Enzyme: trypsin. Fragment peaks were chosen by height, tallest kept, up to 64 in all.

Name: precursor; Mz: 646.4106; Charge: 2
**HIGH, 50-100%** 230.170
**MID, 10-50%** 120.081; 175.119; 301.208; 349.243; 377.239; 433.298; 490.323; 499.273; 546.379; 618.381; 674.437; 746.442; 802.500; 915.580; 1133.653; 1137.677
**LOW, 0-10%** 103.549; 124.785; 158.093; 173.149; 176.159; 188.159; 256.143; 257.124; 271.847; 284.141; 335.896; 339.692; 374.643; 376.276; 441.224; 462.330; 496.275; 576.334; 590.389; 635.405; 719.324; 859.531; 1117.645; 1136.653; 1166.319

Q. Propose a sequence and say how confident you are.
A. [TMT6plex]-FLQQLGK[TMT6plex] (near certain, 99%)

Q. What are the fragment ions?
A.
m/z 230.17: whole tag
m/z 377.24: b(1)
m/z 433.30: y(2)
m/z 746.44: b(4)
m/z 490.32: b(2)
m/z 618.38: b(3)
m/z 546.38: y(3)
m/z 674.44: y(4)
m/z 120.08: imm. F
m/z 915.58: y(6)
m/z 349.24: a(1)
m/z 802.50: y(5)
m/z 376.28: y(1)
m/z 462.33: a(2)
m/z 859.53: b(5)
m/z 590.39: a(3)
m/z 257.12: internal QQ

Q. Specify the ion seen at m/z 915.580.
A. m/z 915.580 is assigned as y(6), that is, the last 6 residues (LQQLGK), charge 1+.

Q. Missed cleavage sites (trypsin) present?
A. No site was missed.

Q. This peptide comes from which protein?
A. Tyrosine-protein kinase JAK2 (JAK2, O60674), residues 851 to 857; number of other genes with the same peptide: 1.